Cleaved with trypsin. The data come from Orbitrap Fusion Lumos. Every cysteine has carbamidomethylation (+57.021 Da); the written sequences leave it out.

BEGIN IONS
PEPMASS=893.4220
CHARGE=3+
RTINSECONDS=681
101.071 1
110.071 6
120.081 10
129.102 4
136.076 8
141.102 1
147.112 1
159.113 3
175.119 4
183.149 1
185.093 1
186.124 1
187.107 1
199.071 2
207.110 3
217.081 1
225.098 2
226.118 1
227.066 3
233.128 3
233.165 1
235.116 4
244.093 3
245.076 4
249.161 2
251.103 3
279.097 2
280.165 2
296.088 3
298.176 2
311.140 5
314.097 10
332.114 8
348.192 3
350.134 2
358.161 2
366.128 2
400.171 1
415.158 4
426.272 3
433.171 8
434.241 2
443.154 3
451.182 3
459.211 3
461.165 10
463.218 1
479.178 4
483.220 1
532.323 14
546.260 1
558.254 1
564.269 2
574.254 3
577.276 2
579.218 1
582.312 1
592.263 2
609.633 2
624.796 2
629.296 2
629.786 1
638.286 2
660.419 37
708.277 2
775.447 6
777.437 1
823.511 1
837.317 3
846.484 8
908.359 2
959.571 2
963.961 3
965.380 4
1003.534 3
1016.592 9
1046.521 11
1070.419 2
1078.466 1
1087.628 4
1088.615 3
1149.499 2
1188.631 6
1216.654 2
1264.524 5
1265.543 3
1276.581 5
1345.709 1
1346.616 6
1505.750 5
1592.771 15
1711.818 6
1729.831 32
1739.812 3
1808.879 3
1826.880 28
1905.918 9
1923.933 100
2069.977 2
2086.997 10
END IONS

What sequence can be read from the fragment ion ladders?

The precursor has m/z 893.4220 and charge 3+, which gives a neutral mass of 2677.244 Da.

Starting from water plus a proton (19.018), the y series reads from the C-terminus:
y1 175.119: +156.101 = R
y? 532.323: +357.204 = residues left unassigned
y? 660.419: +128.096 = K
y? 775.447: +115.028 = D
y? 846.484: +71.037 = A
y? 959.571: +113.087 = L/I
y? 1016.592: +57.021 = G
y? 1087.628: +71.036 = A
y? 1216.654: +129.026 = E
y? 1345.709: +129.055 = E
y? 1505.750: +160.041 = C(+57.02)
y? 1592.771: +87.021 = S
y? 1729.831: +137.060 = H
y? 1826.880: +97.049 = P
y? 1923.933: +97.053 = P
y? 2086.997: +163.064 = Y
Delta mass, final y ion to intact peptide (MH+): 591.25 = residues left unassigned

b ladder, read from the N-terminal end, beginning with a proton (1.007):
b2 245.076: +244.069 = a gap consistent with D + E, or M(+15.99) + P
b3 332.114: +87.038 = S
b4 479.178: +147.064 = F
b5 592.263: +113.085 = L/I

The steps fix [gap 244.069]SFLYPPHSCEEAGLADK[gap 357.204]R, where a mass stands for residues that they leave open. L = Leu or Ile.

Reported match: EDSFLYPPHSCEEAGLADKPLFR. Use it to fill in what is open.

244.069: ED, 244.070 by calculation
357.204: PLF, 357.205 by calculation
Calculated mass 2677.248 Da; observed 2677.244 Da.

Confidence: 99%
Annotation:
110.071 → H immonium
120.081 → F immonium
136.076 → Y immonium
175.119 → y(1)
217.081 → a(2)
225.098 → internal-HS
227.066 → b(2)-H2O
245.076 → b(2)
314.097 → b(3)-H2O
332.114 → b(3)
348.192 → internal-SFL
350.134 → internal-DSF
451.182 → a(4)
461.165 → b(4)-H2O
463.218 → internal-DSFL
479.178 → b(4)
532.323 → y(4)
564.269 → a(5)
574.254 → b(5)-H2O
592.263 → b(5)
660.419 → y(5)
708.277 → internal-PPHSCE
775.447 → y(6)
846.484 → y(7)
959.571 → y(8)
1016.592 → y(9)
1087.628 → y(10)
1216.654 → y(11)
1345.709 → y(12)
1505.750 → y(13)
1592.771 → y(14)
1711.818 → y(15)-H2O
1729.831 → y(15)
1808.879 → y(16)-H2O
1826.880 → y(16)
1905.918 → y(17)-H2O
1923.933 → y(17)
2069.977 → y(18)-NH3
2086.997 → y(18)